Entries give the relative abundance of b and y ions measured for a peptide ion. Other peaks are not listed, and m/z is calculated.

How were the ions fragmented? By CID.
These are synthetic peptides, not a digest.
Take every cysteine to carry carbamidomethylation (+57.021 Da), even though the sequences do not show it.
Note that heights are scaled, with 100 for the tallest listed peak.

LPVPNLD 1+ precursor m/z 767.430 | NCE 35
310.213; 2 "b3"
361.172; 1 "y3"
458.225; 100 "y4"
521.308; 5 "b5"
557.293; 11 "y5"
634.392; 20 "b6"
654.346; 6 "y6"

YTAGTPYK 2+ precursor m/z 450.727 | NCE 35
265.118; 41 "b2"
310.176; 1 "y2"
318.671; 9 "y6^2"
407.229; 6 "y3"
494.225; 1 "b5"
508.277; 2 "y4"
565.298; 18 "y5"
636.335; 100 "y6"
737.383; 12 "y7"

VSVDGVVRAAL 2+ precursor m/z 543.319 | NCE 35
187.108; 7 "b2"
203.139; 4 "y2"
274.176; 4 "y3"
286.176; 1 "b3"
343.221; 2 "y7^2"
401.203; 16 "b4"
406.735; 6 "b8^2"
430.277; 31 "y4"
442.253; 30 "b9^2"
450.269; 18 "y9^2"
458.225; 4 "b5"
477.772; 100 "b10^2"
493.785; 8 "y10^2"
529.346; 47 "y5"
557.293; 8 "b6"
628.414; 12 "y6"
656.361; 6 "b7"
685.436; 34 "y7"
800.462; 36 "y8"
812.462; 17 "b8"
883.500; 15 "b9"
899.531; 20 "y9"
954.537; 19 "b10"
986.563; 5 "y10"

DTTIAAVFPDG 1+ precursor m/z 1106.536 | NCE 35
435.187; 9 "y4"
502.251; 2 "b5"
534.256; 3 "y5"
573.288; 11 "b6"
605.293; 5 "y6"
672.356; 51 "b7"
676.330; 4 "y7"
819.425; 100 "b8"
916.477; 3 "b9"
1031.504; 2 "b10"

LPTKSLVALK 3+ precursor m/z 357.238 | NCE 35
147.113; 1 "y1"
166.121; 3 "y3^2"
211.144; 2 "b2"
260.197; 2 "y2"
320.705; 2 "b6^2"
331.234; 5 "y3"
370.239; 2 "b7^2"
430.302; 22 "y4"
440.287; 2 "b4"
478.811; 100 "y9^2"
630.419; 1 "y6"

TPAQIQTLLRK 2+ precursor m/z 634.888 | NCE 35
199.108; 4 "b2"
270.145; 13 "b3"
303.214; 17 "y2"
398.203; 35 "b4"
416.298; 26 "y3"
436.290; 9 "y7^2"
500.319; 13 "y8^2"
511.287; 39 "b5"
529.382; 22 "y4"
535.838; 48 "y9^2"
561.835; 52 "b10^2"
584.364; 87 "y10^2"
630.430; 13 "y5"
639.346; 4 "b6"
740.394; 13 "b7"
758.488; 100 "y6"
853.478; 9 "b8"
871.572; 78 "y7"
966.562; 9 "b9"
999.631; 39 "y8"
1070.668; 22 "y9"
1122.663; 26 "b10"

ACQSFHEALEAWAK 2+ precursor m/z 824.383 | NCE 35
232.075; 2 "b2"
360.134; 5 "b3"
404.229; 24 "y3"
430.671; 3 "b7^2"
447.166; 5 "b4"
466.190; 2 "b8^2"
475.266; 42 "y4"
522.732; 3 "b9^2"
527.769; 6 "y9^2"
587.253; 11 "b10^2"
594.234; 6 "b5"
601.304; 2 "y10^2"
604.309; 27 "y5"
622.772; 9 "b11^2"
644.820; 11 "y11^2"
708.849; 25 "y12^2"
715.812; 15 "b12^2"
717.393; 23 "y6"
731.293; 33 "b6"
751.330; 20 "b13^2"
788.430; 60 "y7"
860.336; 32 "b7"
917.473; 54 "y8"
931.373; 26 "b8"
1044.457; 34 "b9"
1054.532; 100 "y9"
1173.499; 59 "b10"
1201.600; 29 "y10"
1244.536; 58 "b11"
1288.632; 37 "y11"
1416.691; 10 "y12"
1430.616; 31 "b12"
1501.653; 23 "b13"

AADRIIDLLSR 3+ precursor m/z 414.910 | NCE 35
143.081; 8 "b2"
175.119; 4 "y1"
188.121; 2 "y3^2"
244.663; 22 "y4^2"
262.151; 52 "y2"
264.150; 6 "b5^2"
302.177; 12 "y5^2"
320.692; 42 "b6^2"
358.719; 22 "y6^2"
375.235; 80 "y3"
378.206; 44 "b7^2"
434.748; 28 "b8^2"
488.319; 28 "y4"
491.290; 20 "b9^2"
493.311; 6 "y8^2"
527.294; 36 "b5"
534.806; 8 "b10^2"
550.825; 100 "y9^2"
586.343; 20 "y10^2"
603.346; 72 "y5"
640.378; 16 "b6"
716.430; 4 "y6"
755.405; 22 "b7"
868.489; 10 "b8"

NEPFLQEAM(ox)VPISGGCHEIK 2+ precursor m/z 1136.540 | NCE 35
526.298; 1 "y4"
601.298; 3 "b5"
672.326; 2 "y12^2"
686.329; 4 "y5"
729.357; 2 "b6"
743.350; 3 "y6"
800.372; 7 "y7"
836.395; 2 "y15^2"
858.399; 4 "b7"
887.404; 16 "y8"
892.937; 5 "y16^2"
929.436; 3 "b8"
942.424; 5 "b17^2"
966.471; 2 "y17^2"
1000.488; 2 "y9"
1006.946; 4 "b18^2"
1014.998; 65 "y18^2"
1063.488; 5 "b19^2"
1076.472; 6 "b9"
1079.519; 7 "y19^2"
1097.541; 100 "y10"
1175.540; 16 "b10"
1196.609; 12 "y11"
1343.645; 7 "y12"
1385.677; 3 "b12"
1414.682; 14 "y13"
1472.709; 1 "b13"
1543.724; 10 "y14"
1671.783; 5 "y15"
1883.841; 1 "b17"

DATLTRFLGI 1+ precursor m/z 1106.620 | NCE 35
658.352; 6 "b6"
805.420; 3 "b7"
819.509; 2 "y7"
918.504; 4 "b8"
920.556; 3 "y8"
975.526; 9 "b9"
991.594; 100 "y9"

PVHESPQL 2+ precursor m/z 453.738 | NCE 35
132.102; 1 "y1"
324.161; 3 "b6^2"
334.187; 3 "b3"
357.213; 13 "y3"
388.190; 100 "b7^2"
463.230; 4 "b4"
550.262; 19 "b5"
647.315; 3 "b6"
775.373; 15 "b7"

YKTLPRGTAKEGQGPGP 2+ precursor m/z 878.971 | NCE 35
270.145; 6 "y3"
292.166; 10 "b2"
327.166; 24 "y4"
393.213; 9 "b3"
455.225; 5 "y5"
459.264; 1 "b8^2"
471.238; 2 "y10^2"
494.782; 1 "b9^2"
499.749; 3 "y11^2"
506.297; 11 "b4"
512.246; 3 "y6"
577.799; 3 "y12^2"
623.351; 4 "b11^2"
626.326; 15 "y13^2"
641.289; 5 "y7"
651.862; 2 "b12^2"
682.868; 18 "y14^2"
715.891; 22 "b13^2"
733.392; 33 "y15^2"
744.402; 28 "b14^2"
759.451; 16 "b6"
769.384; 19 "y8"
792.928; 8 "b15^2"
797.439; 10 "y16^2"
816.473; 5 "b7"
821.439; 100 "b16^2"
840.421; 13 "y9"
917.520; 3 "b8"
988.557; 18 "b9"
998.490; 15 "y11"
1116.652; 35 "b10"
1154.591; 2 "y12"
1245.695; 37 "b11"
1251.644; 55 "y13"
1302.716; 13 "b12"
1364.728; 16 "y14"
1430.775; 31 "b13"
1465.776; 7 "y15"
1487.797; 38 "b14"

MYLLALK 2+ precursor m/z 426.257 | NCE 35
147.113; 2 "y1"
260.197; 2 "y2"
295.111; 34 "b2"
331.234; 5 "y3"
408.195; 9 "b3"
444.318; 14 "y4"
521.279; 2 "b4"
557.402; 100 "y5"
592.316; 2 "b5"
705.400; 3 "b6"
720.465; 57 "y6"